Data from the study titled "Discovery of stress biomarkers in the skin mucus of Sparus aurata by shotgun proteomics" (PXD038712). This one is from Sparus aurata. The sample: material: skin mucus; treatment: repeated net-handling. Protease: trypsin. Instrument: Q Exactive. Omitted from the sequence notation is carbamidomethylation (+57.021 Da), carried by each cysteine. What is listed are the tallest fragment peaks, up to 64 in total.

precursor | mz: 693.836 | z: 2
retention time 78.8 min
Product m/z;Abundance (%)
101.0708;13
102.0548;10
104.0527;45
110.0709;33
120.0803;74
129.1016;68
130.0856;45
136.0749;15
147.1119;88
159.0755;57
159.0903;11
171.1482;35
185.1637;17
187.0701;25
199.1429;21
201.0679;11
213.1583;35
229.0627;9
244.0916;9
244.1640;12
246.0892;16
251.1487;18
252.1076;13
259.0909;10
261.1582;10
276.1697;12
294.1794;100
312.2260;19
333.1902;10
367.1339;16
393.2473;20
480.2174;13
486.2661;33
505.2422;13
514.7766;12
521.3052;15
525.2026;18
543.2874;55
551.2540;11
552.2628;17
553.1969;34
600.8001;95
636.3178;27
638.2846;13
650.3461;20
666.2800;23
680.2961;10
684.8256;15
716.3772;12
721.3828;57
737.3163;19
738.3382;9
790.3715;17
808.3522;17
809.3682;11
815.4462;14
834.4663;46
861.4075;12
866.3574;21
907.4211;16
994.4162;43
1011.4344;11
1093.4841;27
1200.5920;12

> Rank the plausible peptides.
{"DAN[Deamidated]GGHLAEQVFK": "almost certain"}

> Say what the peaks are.
101.0708 = imm(Q); 102.0548 = imm(E); 110.0709 = imm(H); 120.0803 = imm(F); 129.1016 = y1-18; 130.0856 = y1-17; 147.1119 = y1; 159.0755 = a2; 187.0701 = b2; 244.0916 = int(AN[Deamidated]G); 251.1487 = int(HL); 252.1076 = int(GGH); 276.1697 = y2-18; 294.1794 = y2; 367.1339 = int(N[Deamidated]GGH); 393.2473 = y3; 486.2661 = y8^2; 514.7766 = y9^2; 521.3052 = y4; 525.2026 = a6; 543.2874 = y10^2; 553.1969 = b6; 600.8001 = y11^2; 636.3178 = y12^2; 638.2846 = a7; 650.3461 = y5; 666.2800 = b7; 684.8256 = p-18^2; 721.3828 = y6; 737.3163 = b8; 834.4663 = y7; 866.3574 = b9; 994.4162 = b10; 1093.4841 = b11; 1200.5920 = y11

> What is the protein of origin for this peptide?
Profilin (LOC115578193, A0A671WUP5), residues 159 to 171.

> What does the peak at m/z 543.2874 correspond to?
m/z 543.2874 is assigned as y10^2, that is, the last 10 residues (GGHLAEQVFK), charge 2+.

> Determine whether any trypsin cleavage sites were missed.
Missed sites: 0.

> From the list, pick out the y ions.
y1, y2, y3, y4, y5, y6, y7, y8, y9, y10, y11 and y12.